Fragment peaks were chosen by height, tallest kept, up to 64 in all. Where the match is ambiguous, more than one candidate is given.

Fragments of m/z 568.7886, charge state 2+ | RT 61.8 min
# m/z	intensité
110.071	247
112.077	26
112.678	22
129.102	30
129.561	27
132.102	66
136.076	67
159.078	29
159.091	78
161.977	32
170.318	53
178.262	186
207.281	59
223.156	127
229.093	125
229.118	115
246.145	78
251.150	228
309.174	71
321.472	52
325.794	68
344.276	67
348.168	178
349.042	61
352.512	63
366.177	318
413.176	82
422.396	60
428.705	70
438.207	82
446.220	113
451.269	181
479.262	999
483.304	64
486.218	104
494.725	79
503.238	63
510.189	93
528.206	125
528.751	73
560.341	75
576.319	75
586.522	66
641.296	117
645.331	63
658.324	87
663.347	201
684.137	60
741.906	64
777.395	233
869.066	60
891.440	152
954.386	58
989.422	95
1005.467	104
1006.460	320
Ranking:
  HLDLPSNNNL - confident, 99%
PTMs: none
Formula: C48H77N15O17
Theoretical neutral mass: 1135.5622 Da
Error: +0.4 ppm
Bond coverage: 8 of 9
From protein: Protein SON (SON, P18583)
Protein positions: 1665-1674
Order not shown by the fragments: H1-L2
Annotation: Imm-H 110.07, y1 132.10, a2 223.16, int. NN 229.09, y2-NH3 229.12, y2 246.15, b2 251.15, b3-H2O 348.17, b3 366.18, int. PSNN 413.18, b8++ 446.22, a4 451.27, b4 479.26, b9-NH3++ 494.73, b9++ 503.24, b5 576.32, y6-NH3 641.30, b6-H2O 645.33, y6 658.32, b6 663.35, b7 777.40, b8 891.44, b9 1005.47

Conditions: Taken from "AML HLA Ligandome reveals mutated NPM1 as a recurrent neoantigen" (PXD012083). Sample from Homo sapiens. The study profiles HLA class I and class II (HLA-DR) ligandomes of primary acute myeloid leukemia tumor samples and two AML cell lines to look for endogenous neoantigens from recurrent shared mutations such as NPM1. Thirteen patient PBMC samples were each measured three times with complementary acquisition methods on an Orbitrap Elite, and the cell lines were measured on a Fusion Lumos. Sample details: clinical group: acute myeloid leukemia; extract: HLA-bound peptides (immunoprecipitation). No enzymatic digestion preceded the measurement of these peptides. The technique used to fragment the peptides was HCD.